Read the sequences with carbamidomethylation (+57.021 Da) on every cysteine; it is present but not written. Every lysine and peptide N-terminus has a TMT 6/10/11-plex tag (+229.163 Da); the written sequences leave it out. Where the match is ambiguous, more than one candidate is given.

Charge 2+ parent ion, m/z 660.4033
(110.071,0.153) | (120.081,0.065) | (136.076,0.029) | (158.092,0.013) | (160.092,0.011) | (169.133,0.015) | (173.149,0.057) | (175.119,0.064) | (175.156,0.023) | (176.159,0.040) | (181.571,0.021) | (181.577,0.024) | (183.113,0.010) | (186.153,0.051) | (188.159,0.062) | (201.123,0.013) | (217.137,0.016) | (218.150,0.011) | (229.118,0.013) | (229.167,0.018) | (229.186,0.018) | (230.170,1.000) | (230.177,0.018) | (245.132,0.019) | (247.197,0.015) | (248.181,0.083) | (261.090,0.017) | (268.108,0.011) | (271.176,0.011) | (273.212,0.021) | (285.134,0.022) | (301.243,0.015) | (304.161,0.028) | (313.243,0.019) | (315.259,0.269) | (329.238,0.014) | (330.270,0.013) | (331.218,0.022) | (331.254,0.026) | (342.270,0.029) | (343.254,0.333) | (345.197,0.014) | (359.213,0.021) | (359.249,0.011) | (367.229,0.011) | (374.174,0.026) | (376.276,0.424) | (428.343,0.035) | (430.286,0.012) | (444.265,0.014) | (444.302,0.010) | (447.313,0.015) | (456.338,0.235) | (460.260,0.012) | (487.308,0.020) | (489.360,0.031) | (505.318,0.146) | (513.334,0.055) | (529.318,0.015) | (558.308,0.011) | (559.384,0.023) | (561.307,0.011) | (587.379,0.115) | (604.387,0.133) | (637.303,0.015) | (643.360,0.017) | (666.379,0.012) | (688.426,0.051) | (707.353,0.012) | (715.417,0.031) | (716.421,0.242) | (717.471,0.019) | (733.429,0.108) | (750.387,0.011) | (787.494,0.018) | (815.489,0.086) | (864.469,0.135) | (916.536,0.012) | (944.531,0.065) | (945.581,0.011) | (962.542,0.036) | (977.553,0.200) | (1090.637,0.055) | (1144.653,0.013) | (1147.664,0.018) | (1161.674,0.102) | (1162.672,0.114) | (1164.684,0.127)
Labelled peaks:
376.28 → y1 +K
505.32 → y2 +E
604.39 → y3 +V
733.43 → y4 +E
864.47 → y5 +M
977.55 → y6 +L
343.25 → b1 +I
456.34 → b2 +L
587.38 → b3 +M
716.42 → b4 +E
815.49 → b5 +V
944.53 → b6 +E
359.25 → y1-17
487.31 → y2-18
715.42 → y4-18
315.26 → a1
428.34 → a2
559.38 → a3
688.43 → a4
787.49 → a5
916.54 → a6
201.12 → int EV-28
217.14 → int LM-28
229.12 → int EV
245.13 → int LM
261.09 → int ME
374.17 → int LME
230.17 → cleaved tag
Leading candidate: ILMEVEK
Certainty: 99%
Other candidates: none close
Elemental formula: C54[13C]8H108N10[15N]2O16S
Intensity explained: 67%
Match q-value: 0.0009
Neutral mass: 1318.792 Da

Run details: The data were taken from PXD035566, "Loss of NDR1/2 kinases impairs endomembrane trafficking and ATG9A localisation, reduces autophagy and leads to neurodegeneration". Taxon: Mus musculus. Sample details: strain: C57BL/6J background; material: hippocampus; time: postnatal day 20; extract: total proteome (phospho-enrichment flow-through), high-pH reversed-phase fraction; tmt mix: 5 control and 5 Ndr1/2 double knockout hippocampi; fraction: high-pH fraction 4. Digestion of the proteins employed trypsin. Run on Orbitrap Eclipse, fragmented with HCD.